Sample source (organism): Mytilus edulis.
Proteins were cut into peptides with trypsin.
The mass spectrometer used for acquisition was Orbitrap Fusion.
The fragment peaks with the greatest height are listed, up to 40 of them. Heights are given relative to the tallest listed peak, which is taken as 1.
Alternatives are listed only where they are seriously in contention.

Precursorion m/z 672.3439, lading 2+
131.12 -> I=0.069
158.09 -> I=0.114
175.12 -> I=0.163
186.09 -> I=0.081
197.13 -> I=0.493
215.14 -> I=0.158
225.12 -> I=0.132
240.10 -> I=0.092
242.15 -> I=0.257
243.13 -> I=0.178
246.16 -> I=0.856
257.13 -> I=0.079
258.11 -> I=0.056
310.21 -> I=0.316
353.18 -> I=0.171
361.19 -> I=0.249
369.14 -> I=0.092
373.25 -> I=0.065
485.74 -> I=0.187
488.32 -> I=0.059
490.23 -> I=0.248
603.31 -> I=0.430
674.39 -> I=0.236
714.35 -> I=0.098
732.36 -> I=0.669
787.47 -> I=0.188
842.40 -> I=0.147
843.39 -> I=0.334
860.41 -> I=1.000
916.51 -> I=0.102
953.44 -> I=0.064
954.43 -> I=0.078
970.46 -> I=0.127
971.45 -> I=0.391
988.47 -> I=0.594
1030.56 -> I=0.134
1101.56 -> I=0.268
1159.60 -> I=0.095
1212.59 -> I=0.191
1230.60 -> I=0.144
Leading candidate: IT[+27.9949]IQQELEDAR 55%; alternatively [+27.9949]-ITIQQELEDAR 35%
The doubt is over which residue is modified.
Organism: Mytilus edulis; Neutral mass: 1342.673 Da
Fragment annotation, assuming the first: 175.12 -> y1 | 246.16 -> y2 | 361.19 -> y3 | 490.23 -> y4 | 603.31 -> y5 | 732.36 -> y6 | 860.41 -> y7 | 988.47 -> y8 | 1101.56 -> y9 | 1230.60 -> y10 | 243.13 -> b2 | 158.09 -> y1-NH3 | 714.35 -> y6-H2O | 842.40 -> y7-H2O | 843.39 -> y7-NH3 | 970.46 -> y8-H2O | 971.45 -> y8-NH3 | 485.74 -> y8-H2O++ | 1212.59 -> y10-H2O | 225.12 -> b2-H2O | 215.14 -> a2 | 240.10 -> int(QE-H2O) | 242.15 -> int(IQ) | 257.13 -> int(QQ) | 258.11 -> int(QE)